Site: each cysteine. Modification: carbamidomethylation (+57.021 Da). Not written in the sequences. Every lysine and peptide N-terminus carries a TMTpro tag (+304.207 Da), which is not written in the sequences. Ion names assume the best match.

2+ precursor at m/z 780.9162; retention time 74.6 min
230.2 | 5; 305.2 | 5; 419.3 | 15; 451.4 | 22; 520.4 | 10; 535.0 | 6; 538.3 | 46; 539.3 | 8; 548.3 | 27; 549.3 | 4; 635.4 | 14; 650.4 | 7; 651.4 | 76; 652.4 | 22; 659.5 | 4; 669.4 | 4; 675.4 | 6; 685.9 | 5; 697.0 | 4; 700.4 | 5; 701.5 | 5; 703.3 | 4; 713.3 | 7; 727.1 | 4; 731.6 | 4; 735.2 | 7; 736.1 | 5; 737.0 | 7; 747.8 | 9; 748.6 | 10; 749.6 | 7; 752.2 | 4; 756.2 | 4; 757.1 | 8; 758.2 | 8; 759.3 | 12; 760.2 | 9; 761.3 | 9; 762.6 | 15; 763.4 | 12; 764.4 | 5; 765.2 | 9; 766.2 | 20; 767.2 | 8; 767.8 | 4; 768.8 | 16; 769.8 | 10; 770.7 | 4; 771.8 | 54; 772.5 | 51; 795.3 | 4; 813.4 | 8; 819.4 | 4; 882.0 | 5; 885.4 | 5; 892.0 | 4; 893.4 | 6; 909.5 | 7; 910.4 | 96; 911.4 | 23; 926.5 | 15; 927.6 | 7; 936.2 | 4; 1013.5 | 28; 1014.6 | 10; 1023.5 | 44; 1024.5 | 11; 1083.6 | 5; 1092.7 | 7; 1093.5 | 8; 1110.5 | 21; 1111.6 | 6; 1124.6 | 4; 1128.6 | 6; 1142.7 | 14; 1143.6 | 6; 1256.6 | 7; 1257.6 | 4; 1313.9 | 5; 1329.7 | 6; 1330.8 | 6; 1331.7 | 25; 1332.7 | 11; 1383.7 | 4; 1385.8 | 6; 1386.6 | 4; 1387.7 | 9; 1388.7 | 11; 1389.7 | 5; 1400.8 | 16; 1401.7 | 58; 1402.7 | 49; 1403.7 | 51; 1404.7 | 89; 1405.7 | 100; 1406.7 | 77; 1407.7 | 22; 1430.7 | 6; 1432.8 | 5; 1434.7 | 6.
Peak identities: b5 at 910.4, y3 at 651.4, parent-H2O(2+) at 771.8, y2 at 538.3, b6 at 1023.5, y6 at 1013.5, b2 at 548.3, b5 M+1 at 911.4, y3 M+1 at 652.4, y1 at 451.4, b7 at 1110.5, y5 at 926.5, b1 at 419.3, y7 at 1142.7, b3 at 635.4, b6 M+1 at 1024.5, y6 M+1 at 1014.6, a2 or y2-H2O at 520.4, y2 M+1 at 539.3, b7-NH3 at 1093.5, y5-NH3 at 909.5, y5 M+1 at 927.6, y7 M+1 at 1143.6, b7 M+1 at 1111.6, b5-NH3 at 893.4, b2 M+1 at 549.3, b4 at 795.3, y7-H2O at 1124.6
Rank 1: NESCDISK
Assignment confidence: very strong
Formula: C52[13C]14H111N13[15N]4O23S
Theoretical neutral mass: 1559.8111 Da
Precursor error: +4.4 ppm
Matched intensity: 39%
Protein: Centromere protein F (CENPF, P49454)
Protein positions: 1668-1675

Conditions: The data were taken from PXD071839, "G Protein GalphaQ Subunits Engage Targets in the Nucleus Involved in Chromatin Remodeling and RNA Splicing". The origin of the sample is Homo sapiens. The sample: strain: HEK293A; material: cells; extract: streptavidin pulldown of biotinylated proteins; multiplexed conditions: Galphaq(Q209L)-TurboID, Galphaq(wild type)-TurboID, TurboID-CaaX control. Digestion of the proteins employed trypsin. Setup: Orbitrap Fusion, CID. Fragment tolerance: 0.5 m/z.